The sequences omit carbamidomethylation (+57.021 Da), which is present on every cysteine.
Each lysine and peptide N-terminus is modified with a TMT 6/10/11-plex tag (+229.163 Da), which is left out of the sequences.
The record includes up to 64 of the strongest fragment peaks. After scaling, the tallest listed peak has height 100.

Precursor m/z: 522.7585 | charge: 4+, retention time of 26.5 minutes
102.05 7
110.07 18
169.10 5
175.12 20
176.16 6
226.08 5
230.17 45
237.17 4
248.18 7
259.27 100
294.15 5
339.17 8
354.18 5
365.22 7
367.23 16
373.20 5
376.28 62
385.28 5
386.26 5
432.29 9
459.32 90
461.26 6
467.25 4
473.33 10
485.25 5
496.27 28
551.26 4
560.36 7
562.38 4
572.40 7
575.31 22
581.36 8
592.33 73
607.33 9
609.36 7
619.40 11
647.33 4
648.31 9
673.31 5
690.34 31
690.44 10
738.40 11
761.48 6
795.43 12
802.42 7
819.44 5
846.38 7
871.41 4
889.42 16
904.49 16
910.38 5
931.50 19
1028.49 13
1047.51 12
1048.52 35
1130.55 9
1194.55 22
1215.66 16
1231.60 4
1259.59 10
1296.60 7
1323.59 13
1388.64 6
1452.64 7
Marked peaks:
376.28 → y1
367.23 → b1
496.27 → b2
609.36 → b3
738.40 → b4
795.43 → b5
1047.51 → b7
1194.55 → b8
1323.59 → b9
1452.64 → b10
459.32 → y2-CH4SO
572.40 → y3-CH4SO
1130.55 → b8-CH4SO
1259.59 → b9-CH4SO
1388.64 → b10-CH4SO
581.36 → a3
102.05 → imm. E
110.07 → imm. H
230.17 → tag ion
Best candidate: HEIEGHDM[Oxidation]EEIM[Oxidation]K
ID confidence: secure
Competing matches: nothing close
Bond coverage: 10 of 12; Protein match: Bacilliredoxin BrxA (brxA, P54170); Species: Bacillus subtilis; Observed mass: 2087.005 Da

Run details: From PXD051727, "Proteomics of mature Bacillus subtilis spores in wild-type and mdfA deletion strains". The sample material stems from Bacillus subtilis PY79. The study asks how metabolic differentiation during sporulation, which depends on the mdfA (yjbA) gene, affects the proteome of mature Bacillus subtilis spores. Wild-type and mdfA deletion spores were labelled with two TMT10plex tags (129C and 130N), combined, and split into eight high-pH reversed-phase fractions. Sample details: strain: PY79; material: mature spores; extract: high pH reversed-phase peptide fraction; fraction: 1. enzyme=trypsin. Which instrument? Orbitrap Fusion.